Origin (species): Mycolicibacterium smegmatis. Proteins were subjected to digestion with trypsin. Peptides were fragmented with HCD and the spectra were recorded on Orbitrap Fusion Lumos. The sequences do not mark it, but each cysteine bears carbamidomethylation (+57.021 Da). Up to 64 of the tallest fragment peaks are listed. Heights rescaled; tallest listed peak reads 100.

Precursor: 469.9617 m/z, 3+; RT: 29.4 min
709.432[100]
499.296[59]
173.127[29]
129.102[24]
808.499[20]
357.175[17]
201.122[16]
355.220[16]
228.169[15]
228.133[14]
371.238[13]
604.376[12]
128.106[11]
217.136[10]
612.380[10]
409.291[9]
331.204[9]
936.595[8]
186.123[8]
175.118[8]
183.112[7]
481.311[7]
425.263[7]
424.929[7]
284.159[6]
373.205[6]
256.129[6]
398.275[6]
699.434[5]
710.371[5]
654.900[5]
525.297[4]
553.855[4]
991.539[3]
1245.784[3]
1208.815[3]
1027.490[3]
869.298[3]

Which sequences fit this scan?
{"VTTAVKVPIGAPVR": 0.99}

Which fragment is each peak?
173.127 (a(2)), 175.118 (y(1)), 183.112 (b(2)-H2O), 186.123 (y(3)^2), 201.122 (b(2)), 228.169 (int VK), 284.159 (b(3)-H2O), 355.220 (y(7)^2), 371.238 (y(3)), 373.205 (b(4)), 398.275 (int AVKV), 499.296 (y(5)), 553.855 (y(11)^2), 604.376 (y(12)^2), 612.380 (y(6)), 654.900 (y(13)^2), 699.434 (b(7)), 709.432 (y(7)), 808.499 (y(8)), 936.595 (y(9))

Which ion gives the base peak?
The peak at m/z 709.432 is y(7): the last 7 residues (PIGAPVR), charge 1+.